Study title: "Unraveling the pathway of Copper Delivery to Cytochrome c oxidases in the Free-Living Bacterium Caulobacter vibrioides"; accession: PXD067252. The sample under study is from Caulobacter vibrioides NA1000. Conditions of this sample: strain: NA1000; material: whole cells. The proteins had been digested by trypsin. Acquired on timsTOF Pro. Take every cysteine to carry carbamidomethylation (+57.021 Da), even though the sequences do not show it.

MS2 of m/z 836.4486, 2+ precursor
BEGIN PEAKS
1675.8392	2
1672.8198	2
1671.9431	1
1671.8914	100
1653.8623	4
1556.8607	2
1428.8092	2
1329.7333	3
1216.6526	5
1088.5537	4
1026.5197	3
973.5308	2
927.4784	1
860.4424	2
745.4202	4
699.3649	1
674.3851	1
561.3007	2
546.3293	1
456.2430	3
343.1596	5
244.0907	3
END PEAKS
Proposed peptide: DQVIKDLDALGIESR, high, 99%
Mods: none | Calculated monoisotopic mass: 1670.8839 Da | Intensity explained: 91% | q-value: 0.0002 | Protein match: GDP-perosamine synthase (per, Q9A9H3) | Organism: Caulobacter vibrioides
Fragment assignments: 561.3007 = y5 | 674.3851 = y6 +L | 745.4202 = y7 +A | 860.4424 = y8 +D | 973.5308 = y9 +L | 1088.5537 = y10 +D | 1216.6526 = y11 +K | 1329.7333 = y12 +I | 1428.8092 = y13 +V | 1556.8607 = y14 +Q | 244.0907 = b2 +DQ | 343.1596 = b3 +V | 456.2430 = b4 +I | 699.3649 = b6 +KD | 927.4784 = b8 +LD | 1671.8914 = parent